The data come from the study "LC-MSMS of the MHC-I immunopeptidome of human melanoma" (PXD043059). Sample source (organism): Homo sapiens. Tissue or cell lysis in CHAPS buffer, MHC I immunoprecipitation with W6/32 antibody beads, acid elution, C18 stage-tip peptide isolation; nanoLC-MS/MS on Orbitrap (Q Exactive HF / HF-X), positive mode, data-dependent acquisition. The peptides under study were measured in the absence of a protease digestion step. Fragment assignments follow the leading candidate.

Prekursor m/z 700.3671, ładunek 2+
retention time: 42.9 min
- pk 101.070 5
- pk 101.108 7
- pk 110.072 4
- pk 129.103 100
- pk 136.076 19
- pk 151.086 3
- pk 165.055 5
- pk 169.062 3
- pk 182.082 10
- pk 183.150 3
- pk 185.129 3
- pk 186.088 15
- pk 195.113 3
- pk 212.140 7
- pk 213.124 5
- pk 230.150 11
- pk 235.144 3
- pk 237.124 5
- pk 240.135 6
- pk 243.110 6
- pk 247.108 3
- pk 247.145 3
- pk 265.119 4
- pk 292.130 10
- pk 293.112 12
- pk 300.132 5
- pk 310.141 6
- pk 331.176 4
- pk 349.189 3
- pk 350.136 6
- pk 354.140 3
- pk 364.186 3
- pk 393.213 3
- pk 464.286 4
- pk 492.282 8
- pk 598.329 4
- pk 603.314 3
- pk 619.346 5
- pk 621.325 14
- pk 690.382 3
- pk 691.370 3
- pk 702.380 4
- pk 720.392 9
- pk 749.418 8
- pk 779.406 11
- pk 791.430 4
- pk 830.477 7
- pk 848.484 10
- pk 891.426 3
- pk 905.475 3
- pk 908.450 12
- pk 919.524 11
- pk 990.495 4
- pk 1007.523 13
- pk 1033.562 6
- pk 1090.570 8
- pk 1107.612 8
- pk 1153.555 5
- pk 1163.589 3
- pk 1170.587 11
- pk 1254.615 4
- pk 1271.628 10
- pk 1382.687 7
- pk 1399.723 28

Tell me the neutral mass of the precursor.
Multiplying (m/z − 1.00728) by 2 gives a neutral mass of 1398.720 Da.

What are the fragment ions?
- y1, 182.082
- y2, 310.141
- y7, 779.406
- y8, 908.450
- y9, 1007.523
- y10, 1170.587
- y11, 1271.628
- b2, 230.150
- b3, 393.213
- b4, 492.282
- b5, 621.325
- b6, 749.418
- b7, 848.484
- b8, 919.524
- b9, 1033.562
- y2-H2O, 292.130
- y2-NH3, 293.112
- y3-NH3, 350.136
- y8-NH3, 891.426
- y9-NH3, 990.495
- y10-NH3, 1153.555
- y11-NH3, 1254.615
- b2-H2O, 212.140
- b2-NH3, 213.124
- b5-H2O, 603.314
- b7-H2O, 830.477
- a1, 101.108
- a4, 464.286
- prec-H2O 2+, 691.370
- prec, 1399.723
- internal AN, 186.088
- internal TY-CO, 237.124
- internal ANG, 243.110
- internal TY-H2O, 247.108
- internal TY, 265.119
- internal NGQ, 300.132
- internal TYV, 364.186
- Imm-Q, 101.070
- Imm-Y, 136.076

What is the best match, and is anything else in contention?
KTYVEKVANGQY (prob. 0.99)

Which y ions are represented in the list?
y1, y2, y7, y8, y9, y10 and y11.

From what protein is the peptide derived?
Pumilio homolog 3 (PUM3, Q15397), residues 388 to 399.

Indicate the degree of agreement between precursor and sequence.
m/z (calc) = 700.3644; error = +3.8 ppm.